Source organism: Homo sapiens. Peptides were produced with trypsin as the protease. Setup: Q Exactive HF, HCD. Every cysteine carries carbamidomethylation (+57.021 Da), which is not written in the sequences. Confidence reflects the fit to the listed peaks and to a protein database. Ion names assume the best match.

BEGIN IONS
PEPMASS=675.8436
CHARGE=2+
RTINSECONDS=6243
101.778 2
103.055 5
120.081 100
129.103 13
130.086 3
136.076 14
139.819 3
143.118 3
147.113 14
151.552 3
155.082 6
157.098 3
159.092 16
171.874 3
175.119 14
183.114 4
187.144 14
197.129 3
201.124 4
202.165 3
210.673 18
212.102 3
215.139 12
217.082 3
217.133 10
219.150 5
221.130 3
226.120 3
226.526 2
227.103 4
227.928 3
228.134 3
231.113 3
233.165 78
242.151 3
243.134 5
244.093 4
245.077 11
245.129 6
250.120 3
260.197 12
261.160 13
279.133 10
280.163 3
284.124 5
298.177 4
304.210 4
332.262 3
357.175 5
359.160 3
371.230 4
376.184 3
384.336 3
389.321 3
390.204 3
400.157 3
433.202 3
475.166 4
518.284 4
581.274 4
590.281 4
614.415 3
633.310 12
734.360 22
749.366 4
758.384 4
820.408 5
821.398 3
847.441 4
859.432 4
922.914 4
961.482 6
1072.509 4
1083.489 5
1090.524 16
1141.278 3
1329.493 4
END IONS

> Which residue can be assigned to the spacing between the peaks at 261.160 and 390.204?
gap=129.044; residue=glutamate (E); residue mass=129.043

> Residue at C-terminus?
Residue: lysine (K).

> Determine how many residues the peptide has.
It has 11 residues.

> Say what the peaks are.
mz,ion
147.11,y1
260.20,y2
518.28,y4
633.31,y5
734.36,y6
847.44,y7
961.48,y8
1090.52,y9
261.16,b2
390.20,b3
129.10,y1-H2O
130.09,y1-NH3
371.23,y3-H2O
1072.51,y9-H2O
233.17,a2
187.14,internal LT-CO
197.13,internal LT-H2O
215.14,internal LT
217.08,internal TD
228.13,internal NL
243.13,internal LE
244.09,internal EN
245.08,internal DE
357.18,internal LEN
475.17,internal TDEE
120.08,imm(F)

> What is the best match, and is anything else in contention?
* FLENLTDEELK [very strong]